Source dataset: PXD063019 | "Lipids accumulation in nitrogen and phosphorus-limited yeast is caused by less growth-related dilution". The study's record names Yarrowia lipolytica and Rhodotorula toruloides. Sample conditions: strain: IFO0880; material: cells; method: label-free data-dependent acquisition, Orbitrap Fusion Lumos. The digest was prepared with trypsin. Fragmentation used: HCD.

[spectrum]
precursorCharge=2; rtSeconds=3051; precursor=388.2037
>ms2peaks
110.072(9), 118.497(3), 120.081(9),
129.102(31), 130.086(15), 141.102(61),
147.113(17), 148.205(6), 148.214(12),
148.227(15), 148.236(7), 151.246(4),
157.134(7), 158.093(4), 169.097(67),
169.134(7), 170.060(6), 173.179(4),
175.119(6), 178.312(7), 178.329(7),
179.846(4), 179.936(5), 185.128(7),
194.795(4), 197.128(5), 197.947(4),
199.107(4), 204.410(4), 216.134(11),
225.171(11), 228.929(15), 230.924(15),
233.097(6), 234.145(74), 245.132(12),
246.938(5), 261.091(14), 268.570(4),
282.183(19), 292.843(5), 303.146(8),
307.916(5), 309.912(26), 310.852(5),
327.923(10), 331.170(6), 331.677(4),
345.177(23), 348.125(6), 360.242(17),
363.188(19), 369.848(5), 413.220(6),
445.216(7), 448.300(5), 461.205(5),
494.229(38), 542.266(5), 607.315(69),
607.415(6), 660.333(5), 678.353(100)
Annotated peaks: {"147.113": "y1 +K", "234.145": "y2 +S", "363.188": "y3 +E", "494.229": "y4 +M", "607.315": "y5 +L", "678.353": "y6 +A", "169.097": "b2 +PA", "282.183": "b3 +L", "413.220": "b4 +M", "542.266": "b5 +E", "129.102": "y1-H2O", "130.086": "y1-NH3", "216.134": "y2-H2O", "345.177": "y3-H2O", "660.333": "y6-H2O", "331.170": "y6-NH3^2", "141.102": "a2", "157.134": "int. AL-CO", "185.128": "int. AL", "233.097": "int. ME-CO", "245.132": "int. LM", "261.091": "int. ME", "348.125": "int. MES", "445.216": "int. ALME", "461.205": "int. LMES"}
Rank 1: PALMESK
Est. probability: 99%
Competing matches: n/a
PTMs: none
Formula: C33H58N8O11S
Calculated mass: 774.3946 Da
Share of listed intensity explained: 69%
Bonds covered: 6 of 6
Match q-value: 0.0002
Order not shown by the fragments: none